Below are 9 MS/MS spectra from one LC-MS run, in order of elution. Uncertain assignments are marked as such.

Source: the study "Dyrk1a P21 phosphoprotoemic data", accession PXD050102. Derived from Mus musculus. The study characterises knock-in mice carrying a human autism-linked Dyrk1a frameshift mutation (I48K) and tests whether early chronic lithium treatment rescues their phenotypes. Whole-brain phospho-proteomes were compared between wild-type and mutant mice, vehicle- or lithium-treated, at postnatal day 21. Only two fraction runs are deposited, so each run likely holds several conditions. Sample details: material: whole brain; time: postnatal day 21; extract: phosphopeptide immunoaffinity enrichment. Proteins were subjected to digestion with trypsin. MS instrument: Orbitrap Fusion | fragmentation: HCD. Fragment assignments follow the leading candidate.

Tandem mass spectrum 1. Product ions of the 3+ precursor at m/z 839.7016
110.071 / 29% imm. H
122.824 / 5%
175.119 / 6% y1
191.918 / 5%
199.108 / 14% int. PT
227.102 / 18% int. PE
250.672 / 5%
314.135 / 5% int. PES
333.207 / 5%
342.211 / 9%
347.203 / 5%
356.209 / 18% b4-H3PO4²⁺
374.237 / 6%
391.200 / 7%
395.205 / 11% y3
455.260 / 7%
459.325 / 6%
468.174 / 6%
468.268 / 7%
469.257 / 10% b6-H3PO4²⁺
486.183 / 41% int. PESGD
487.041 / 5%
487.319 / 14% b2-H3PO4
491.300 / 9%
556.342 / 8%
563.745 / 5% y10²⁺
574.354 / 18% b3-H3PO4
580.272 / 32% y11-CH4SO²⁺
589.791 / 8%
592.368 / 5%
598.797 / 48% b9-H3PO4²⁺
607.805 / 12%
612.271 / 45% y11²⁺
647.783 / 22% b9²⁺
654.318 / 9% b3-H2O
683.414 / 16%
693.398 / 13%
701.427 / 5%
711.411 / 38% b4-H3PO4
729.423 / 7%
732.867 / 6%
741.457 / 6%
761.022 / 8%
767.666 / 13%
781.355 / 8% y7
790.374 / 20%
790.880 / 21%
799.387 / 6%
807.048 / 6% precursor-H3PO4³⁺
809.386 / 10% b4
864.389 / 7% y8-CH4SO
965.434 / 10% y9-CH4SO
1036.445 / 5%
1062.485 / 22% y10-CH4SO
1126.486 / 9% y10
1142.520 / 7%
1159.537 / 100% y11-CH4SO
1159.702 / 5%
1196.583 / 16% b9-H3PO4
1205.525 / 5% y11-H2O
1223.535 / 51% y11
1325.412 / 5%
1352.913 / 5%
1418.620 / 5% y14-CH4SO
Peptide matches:
1. (tmtpro)-S(ph)ISHPESGDPPTM(ox)AEGEGYR: highly likely

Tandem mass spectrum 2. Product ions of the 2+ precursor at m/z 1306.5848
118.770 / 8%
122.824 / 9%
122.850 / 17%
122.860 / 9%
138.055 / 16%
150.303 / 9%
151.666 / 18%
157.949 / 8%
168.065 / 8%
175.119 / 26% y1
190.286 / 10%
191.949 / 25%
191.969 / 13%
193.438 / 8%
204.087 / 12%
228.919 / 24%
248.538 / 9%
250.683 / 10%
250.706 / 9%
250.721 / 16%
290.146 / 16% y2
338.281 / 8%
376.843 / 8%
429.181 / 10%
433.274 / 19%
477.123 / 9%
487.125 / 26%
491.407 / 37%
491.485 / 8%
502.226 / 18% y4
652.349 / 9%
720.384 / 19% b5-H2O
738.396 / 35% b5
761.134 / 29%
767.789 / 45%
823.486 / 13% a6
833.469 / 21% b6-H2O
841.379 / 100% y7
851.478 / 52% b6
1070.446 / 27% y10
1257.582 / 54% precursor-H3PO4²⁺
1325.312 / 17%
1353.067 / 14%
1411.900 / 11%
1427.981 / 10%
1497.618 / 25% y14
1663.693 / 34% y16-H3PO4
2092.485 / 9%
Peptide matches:
1. (tmtpro)-GSTTSIPS(ph)PQSDGGDPNQPDDR: highly likely

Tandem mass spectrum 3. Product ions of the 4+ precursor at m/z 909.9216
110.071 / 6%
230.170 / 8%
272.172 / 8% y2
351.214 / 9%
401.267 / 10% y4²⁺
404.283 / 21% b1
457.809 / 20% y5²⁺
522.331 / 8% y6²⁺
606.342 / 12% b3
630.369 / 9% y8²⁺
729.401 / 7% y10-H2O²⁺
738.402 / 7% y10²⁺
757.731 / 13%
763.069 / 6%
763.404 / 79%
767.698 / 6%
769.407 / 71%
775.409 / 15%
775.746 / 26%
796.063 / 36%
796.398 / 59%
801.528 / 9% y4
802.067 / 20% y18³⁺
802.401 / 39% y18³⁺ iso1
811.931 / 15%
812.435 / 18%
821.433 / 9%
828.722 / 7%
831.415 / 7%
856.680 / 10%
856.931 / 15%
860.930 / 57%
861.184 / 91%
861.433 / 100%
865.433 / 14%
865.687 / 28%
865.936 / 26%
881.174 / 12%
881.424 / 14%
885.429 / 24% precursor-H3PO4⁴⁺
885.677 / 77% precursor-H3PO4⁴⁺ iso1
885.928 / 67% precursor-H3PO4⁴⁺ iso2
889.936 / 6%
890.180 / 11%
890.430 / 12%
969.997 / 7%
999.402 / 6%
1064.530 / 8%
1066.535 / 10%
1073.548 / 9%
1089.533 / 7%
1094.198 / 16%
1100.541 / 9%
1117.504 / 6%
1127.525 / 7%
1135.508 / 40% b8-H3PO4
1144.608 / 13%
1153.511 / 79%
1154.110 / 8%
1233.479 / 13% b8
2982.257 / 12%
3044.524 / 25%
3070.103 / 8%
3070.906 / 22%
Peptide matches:
1. (tmtpro)-VSDS(ph)ESEDPPRPQAS(ph)DSESEELPK(tmtpro)PR: less likely
2. (tmtpro)-VSDS(ph)ESEDPPRPQASDS(ph)ESEELPK(tmtpro)PR: less likely
3. (tmtpro)-VSDSES(ph)EDPPRPQAS(ph)DSESEELPK(tmtpro)PR: less likely
4. (tmtpro)-VSDSES(ph)EDPPRPQASDS(ph)ESEELPK(tmtpro)PR: less likely

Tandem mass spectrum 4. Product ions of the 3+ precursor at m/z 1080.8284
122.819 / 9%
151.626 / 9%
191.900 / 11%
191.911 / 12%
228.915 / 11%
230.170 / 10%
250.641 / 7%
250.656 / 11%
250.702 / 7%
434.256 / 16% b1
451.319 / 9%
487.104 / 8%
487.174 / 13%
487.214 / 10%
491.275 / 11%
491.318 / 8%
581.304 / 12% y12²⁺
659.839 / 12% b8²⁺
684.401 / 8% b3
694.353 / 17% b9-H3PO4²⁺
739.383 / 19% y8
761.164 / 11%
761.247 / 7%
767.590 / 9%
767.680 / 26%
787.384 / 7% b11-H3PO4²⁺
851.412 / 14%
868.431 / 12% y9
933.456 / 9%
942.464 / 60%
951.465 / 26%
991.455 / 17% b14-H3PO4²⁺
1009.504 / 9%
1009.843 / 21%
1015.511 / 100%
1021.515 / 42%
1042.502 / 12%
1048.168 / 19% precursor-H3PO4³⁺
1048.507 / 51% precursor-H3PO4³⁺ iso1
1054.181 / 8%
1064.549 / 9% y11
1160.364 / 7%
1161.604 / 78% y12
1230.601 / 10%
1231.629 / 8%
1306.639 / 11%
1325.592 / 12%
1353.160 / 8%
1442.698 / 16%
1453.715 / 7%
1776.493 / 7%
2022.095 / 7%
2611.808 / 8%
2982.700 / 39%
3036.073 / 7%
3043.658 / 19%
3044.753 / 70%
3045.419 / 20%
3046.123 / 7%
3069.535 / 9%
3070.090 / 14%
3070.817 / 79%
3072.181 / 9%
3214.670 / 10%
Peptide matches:
1. (tmtpro)-ELHYGREES(ph)GEQLS(ph)PPVEAGQGPPGR: highly likely

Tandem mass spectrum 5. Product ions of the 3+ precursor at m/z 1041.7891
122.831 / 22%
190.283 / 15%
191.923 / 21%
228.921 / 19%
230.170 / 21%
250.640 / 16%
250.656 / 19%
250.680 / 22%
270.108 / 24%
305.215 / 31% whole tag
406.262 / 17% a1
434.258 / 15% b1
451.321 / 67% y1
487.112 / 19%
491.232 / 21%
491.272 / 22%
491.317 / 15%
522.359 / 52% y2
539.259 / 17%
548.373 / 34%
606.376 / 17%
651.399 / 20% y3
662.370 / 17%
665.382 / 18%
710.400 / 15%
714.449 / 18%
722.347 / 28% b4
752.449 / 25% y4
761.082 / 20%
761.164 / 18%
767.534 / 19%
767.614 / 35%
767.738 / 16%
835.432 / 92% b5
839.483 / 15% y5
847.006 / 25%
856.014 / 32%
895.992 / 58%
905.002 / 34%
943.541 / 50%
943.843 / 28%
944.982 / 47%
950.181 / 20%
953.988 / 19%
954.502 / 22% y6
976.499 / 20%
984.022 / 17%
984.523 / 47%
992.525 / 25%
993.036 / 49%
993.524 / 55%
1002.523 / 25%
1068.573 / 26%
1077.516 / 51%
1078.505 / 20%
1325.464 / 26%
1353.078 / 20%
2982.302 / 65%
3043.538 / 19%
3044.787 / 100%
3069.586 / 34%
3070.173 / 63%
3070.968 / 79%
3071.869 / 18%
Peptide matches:
1. (tmtpro)-EGC(cam)AIS(ph)SETEESAESAM(ox)DSTEAK(tmtpro): about even
2. (tmtpro)-EGC(cam)AISS(ph)ETEESAESAM(ox)DSTEAK(tmtpro): less likely

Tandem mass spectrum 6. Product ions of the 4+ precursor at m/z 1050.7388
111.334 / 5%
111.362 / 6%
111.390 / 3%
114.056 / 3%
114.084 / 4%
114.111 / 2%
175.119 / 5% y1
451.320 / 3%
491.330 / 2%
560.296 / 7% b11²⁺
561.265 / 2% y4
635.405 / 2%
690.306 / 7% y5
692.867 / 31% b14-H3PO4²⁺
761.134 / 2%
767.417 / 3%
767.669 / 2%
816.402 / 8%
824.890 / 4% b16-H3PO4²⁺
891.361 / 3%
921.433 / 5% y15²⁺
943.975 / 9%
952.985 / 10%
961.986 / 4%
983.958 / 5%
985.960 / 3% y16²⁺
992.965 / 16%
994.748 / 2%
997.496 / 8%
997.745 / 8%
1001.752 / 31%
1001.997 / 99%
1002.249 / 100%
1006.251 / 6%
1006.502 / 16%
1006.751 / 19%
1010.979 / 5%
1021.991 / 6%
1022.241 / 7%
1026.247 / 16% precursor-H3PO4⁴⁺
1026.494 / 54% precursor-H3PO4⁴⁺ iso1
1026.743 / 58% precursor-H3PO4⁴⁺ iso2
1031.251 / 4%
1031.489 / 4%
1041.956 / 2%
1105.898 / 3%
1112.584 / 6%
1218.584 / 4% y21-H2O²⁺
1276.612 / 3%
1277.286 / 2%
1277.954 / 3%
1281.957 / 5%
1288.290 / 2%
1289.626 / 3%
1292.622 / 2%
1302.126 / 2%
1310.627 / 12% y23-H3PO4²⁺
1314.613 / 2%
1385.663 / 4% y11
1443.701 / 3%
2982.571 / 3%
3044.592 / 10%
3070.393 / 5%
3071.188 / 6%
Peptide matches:
1. (tmtpro)-SGGGSGGGAARPVS(ph)PS(ph)PSVLSEGRNEPELQLDEEQER: about even
2. (tmtpro)-SGGGSGGGAARPVS(ph)PSPSVLS(ph)EGRNEPELQLDEEQER: less likely
3. (tmtpro)-SGGGSGGGAARPVS(ph)PSPS(ph)VLSEGRNEPELQLDEEQER: less likely

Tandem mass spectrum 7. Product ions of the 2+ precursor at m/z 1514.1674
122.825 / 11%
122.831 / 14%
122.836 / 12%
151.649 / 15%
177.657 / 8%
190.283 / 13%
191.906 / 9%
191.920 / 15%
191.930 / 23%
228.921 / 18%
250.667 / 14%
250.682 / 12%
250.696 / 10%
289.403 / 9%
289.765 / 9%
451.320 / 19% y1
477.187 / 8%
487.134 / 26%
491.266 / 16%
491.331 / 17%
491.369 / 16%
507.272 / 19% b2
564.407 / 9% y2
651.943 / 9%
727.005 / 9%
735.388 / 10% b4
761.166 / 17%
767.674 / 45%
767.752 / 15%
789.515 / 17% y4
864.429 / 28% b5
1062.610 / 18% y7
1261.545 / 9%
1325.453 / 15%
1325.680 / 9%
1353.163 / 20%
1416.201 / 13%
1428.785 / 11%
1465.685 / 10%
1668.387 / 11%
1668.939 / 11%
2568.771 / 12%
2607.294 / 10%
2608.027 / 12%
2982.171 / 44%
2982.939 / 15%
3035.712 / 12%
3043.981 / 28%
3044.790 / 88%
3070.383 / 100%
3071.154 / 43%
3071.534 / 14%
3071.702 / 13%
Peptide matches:
1. (tmtpro)-SDVEEPDS(ph)S(ph)DDEPVSEGPQLK(tmtpro): highly likely

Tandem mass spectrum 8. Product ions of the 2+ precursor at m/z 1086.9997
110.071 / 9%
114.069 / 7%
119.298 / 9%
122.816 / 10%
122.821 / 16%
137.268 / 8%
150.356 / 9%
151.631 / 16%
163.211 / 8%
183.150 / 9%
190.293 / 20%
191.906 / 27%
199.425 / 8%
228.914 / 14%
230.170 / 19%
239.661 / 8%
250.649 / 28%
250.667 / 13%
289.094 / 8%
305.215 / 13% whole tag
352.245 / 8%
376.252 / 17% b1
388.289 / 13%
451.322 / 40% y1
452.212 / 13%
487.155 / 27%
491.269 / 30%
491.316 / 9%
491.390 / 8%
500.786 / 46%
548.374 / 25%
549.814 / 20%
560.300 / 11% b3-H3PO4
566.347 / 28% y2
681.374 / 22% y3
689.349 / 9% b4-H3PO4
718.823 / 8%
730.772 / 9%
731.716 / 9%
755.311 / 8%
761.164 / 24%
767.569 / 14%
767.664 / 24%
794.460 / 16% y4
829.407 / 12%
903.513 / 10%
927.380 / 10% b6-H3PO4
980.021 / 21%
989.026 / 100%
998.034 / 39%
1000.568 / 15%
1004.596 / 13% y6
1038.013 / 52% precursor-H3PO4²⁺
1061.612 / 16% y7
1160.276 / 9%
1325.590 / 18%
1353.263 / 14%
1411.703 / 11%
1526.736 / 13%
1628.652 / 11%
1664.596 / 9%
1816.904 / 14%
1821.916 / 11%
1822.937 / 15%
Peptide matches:
1. (tmtpro)-ADS(ph)EAS(ph)SGPLLDDK(tmtpro): more likely than not
2. (tmtpro)-ADS(ph)EASS(ph)GPLLDDK(tmtpro): less likely

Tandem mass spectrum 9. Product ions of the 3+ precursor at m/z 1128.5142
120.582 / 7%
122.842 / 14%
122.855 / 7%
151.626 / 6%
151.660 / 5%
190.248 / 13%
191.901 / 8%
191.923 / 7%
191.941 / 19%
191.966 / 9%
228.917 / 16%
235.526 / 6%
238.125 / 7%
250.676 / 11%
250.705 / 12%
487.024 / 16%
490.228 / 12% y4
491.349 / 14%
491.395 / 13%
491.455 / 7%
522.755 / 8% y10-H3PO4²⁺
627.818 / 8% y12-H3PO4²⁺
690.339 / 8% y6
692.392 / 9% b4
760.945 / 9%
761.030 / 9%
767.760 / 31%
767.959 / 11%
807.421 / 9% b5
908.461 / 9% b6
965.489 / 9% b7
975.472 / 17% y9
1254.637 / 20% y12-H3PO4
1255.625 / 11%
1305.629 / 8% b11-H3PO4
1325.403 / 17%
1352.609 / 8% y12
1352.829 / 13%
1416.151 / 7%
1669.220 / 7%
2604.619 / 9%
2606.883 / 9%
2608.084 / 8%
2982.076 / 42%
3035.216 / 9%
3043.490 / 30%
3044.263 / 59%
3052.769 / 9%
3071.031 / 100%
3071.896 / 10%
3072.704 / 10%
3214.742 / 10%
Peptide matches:
1. (tmtpro)-SNSVDTGPS(ph)SSLSTPTEPLS(ph)PTSSLGEER: less likely
2. (tmtpro)-SNSVDTGPSS(ph)SLSTPTEPLS(ph)PTSSLGEER: less likely
3. (tmtpro)-SNSVDTGPSSS(ph)LSTPTEPLS(ph)PTSSLGEER: less likely
4. (tmtpro)-SNSVDTGPSSSLST(ph)PTEPLS(ph)PTSSLGEER: less likely